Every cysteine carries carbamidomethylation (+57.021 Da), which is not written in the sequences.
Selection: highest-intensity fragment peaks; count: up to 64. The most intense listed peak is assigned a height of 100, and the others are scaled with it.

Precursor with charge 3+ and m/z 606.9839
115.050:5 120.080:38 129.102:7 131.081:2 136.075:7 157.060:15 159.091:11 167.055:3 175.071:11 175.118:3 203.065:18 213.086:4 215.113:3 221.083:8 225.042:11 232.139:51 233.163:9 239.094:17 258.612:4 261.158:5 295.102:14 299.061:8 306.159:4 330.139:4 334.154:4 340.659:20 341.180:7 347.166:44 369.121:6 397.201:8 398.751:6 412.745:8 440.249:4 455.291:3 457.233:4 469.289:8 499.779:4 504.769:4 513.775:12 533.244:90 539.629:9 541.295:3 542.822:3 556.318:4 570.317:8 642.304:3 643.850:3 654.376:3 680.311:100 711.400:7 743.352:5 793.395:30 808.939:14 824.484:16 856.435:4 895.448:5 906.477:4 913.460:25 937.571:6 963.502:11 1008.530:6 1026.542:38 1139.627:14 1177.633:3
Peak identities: 175.118 y1 +R; 232.139 y2 +G; 347.166 y3 +D; 533.244 y4 +W; 680.311 y5 +F; 340.659 y5 2+; 793.395 y6 +L; 397.201 y6 2+; 906.477 y7 +L; 963.502 y8 +G; 1177.633 y10 +TI; 808.939 y14 2+; 539.629 y14 3+; 203.065 b2 +SD; 642.304 b6; 743.352 b7 +T; 856.435 b8 +I; 913.460 b9 +G; 457.233 b9 2+; 1026.542 b10 +L; 513.775 b10 2+; 1139.627 b11 +L; 570.317 b11 2+; 643.850 b12 2+ +F; 215.113 y2-NH3; 330.139 y3-NH3; 258.612 y4-NH3 2+; 895.448 b9-H2O; 1008.530 b10-H2O; 504.769 b10-H2O 2+; 175.071 a2; 213.086 int(DP); 233.163 int(LF-CO); 261.158 int(LF); 306.159 int(FW-CO); 334.154 int(FW); 341.180 int(PDK); 440.249 int(PDKV); 541.295 int(PDKVT); 654.376 int(PDKVTI); 120.080 F immonium; 159.091 W immonium
Possible sequences:
1. SDPDKVTIGLLFWDGR (prob. 99%)
Elemental formula: C83H127N21O25
Monoisotopic mass: 1817.9312 Da
Precursor error: -0.7 ppm
Matched intensity: 80%
Bond coverage: 11 of 15
From protein: Inter-alpha-trypsin inhibitor heavy chain H4 (ITIH4, Q14624)
Residues the ladder does not order: S1-D2, P3-V6

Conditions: Sample origin: Homo sapiens. The sample: material: urine. Fragmentation: HCD.